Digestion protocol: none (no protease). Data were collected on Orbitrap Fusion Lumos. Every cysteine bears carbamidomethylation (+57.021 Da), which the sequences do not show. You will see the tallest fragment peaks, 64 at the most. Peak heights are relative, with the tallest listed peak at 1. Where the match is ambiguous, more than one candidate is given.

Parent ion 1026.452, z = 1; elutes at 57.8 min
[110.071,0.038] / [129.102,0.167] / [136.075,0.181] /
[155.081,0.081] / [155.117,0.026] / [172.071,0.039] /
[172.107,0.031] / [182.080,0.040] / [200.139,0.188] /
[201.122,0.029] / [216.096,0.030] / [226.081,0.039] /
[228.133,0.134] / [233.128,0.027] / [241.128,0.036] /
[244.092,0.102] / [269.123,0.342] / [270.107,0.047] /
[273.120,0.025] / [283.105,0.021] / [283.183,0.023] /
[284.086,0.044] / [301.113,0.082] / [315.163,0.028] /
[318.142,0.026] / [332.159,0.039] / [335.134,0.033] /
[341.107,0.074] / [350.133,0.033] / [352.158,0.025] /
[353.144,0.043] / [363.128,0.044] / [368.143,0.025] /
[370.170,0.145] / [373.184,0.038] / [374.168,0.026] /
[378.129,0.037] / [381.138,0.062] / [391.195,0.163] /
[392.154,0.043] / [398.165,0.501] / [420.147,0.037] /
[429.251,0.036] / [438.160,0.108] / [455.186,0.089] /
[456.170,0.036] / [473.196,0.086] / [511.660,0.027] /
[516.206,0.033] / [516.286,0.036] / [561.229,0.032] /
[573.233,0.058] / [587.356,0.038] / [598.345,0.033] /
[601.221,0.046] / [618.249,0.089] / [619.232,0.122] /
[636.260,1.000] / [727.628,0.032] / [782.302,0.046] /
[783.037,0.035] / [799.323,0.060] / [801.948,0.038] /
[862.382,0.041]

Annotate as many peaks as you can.
182.080 is y1+, 368.143 is y3+, 636.260 is y6+, 799.323 is y7+, 228.133 is b2+, 391.195 is b3+, 350.133 is y3-H2O+, 618.249 is y6-H2O+, 619.232 is y6-NH3+, 782.302 is y7-NH3+, 200.139 is a2+, 269.123 is internal PGN, 283.105 is internal GNE-H2O, 301.113 is internal GNE, 318.142 is internal YPG, 398.165 is internal PGNE, 455.186 is internal PGNEG, 136.075 is imm Y

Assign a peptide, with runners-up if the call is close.
NLYPGNEGY
Match confidence: 98%